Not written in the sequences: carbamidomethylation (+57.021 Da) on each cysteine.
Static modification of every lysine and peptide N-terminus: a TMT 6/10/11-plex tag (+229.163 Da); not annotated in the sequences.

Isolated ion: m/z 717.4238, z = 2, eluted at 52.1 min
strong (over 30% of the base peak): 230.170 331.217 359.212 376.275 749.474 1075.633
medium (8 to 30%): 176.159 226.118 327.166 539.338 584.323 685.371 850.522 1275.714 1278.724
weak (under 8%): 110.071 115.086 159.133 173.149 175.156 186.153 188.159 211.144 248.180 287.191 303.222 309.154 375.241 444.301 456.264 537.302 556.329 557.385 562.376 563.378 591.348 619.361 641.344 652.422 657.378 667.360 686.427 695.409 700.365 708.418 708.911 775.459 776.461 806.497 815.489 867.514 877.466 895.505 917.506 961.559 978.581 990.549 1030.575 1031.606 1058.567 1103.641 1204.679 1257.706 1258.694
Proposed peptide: EPQTPLYK - 0.99
Calculated mass: 1432.8332 Da; Mass error: -0.1 ppm; Backbone bonds with an ion: 7 of 7; Source protein: Large ribosomal subunit protein eL20 (RpL18A, P41093); Organism: Drosophila melanogaster; Neutral mass: 1432.833 Da; Order taken from the database: none
Ion assignments: y1 (376.275); y2 (539.338); y3 (652.422); y4 (749.474); y4++ (375.241); y5 (850.522); y6 (978.581); y7 (1075.633); b1 (359.212); b2 (456.264); b3 (584.323); b4 (685.371); b6 (895.505); b7 (1058.567); y6-NH3 (961.559); b4-H2O (667.360); a1 (331.217); a3 (556.329); a4 (657.378); a6 (867.514); a7 (1030.575); prec-H2O++ (708.418); prec-NH3++ (708.911); PL internal (211.144); PQ internal (226.118); PQT-H2O internal (309.154); PQT internal (327.166); PQTPL internal (537.302); PQTPLY internal (700.365); tag ion (230.170)

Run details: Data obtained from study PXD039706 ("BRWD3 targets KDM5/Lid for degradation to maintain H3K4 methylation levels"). The sample is from Drosophila melanogaster. Conditions of this sample: material: embryos; time: 18-24 h after egg laying; extract: anti-HA immunoprecipitation; mixed conditions: BRWD3-HA IP and Oregon-R control IP, 3 replicates each. Cleavage enzyme: trypsin. MS/MS on Orbitrap Fusion, fragmentation by HCD.